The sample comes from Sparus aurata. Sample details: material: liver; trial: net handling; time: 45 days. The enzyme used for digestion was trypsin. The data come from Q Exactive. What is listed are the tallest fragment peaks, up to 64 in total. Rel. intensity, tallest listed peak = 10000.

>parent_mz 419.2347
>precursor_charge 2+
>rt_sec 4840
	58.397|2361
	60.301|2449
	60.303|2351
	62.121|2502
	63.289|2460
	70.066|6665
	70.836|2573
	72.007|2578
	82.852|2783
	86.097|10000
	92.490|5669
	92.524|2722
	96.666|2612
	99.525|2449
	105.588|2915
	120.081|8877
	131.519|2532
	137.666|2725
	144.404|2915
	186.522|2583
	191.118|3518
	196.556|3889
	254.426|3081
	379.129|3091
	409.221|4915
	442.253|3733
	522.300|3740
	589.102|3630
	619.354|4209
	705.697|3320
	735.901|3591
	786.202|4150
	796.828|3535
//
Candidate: AFPIFSR
Certainty: high
Elemental formula: C41H60N10O9; Calculated mass: 836.4545 Da; Error: +0.4 ppm; Matched intensity: 35%; From protein: Aminopeptidase like 1 (NPEPL1, A0A671YI76); Taxon: Sparus aurata; Residues the ladder does not order: A1-F2, F5-R7
Peak annotations: 86.097 = Imm-L/I | 120.081 = Imm-F | 70.066 = Imm-P | 409.221 = y3 | 619.354 = y5 | 522.300 = y4 | 191.118 = a2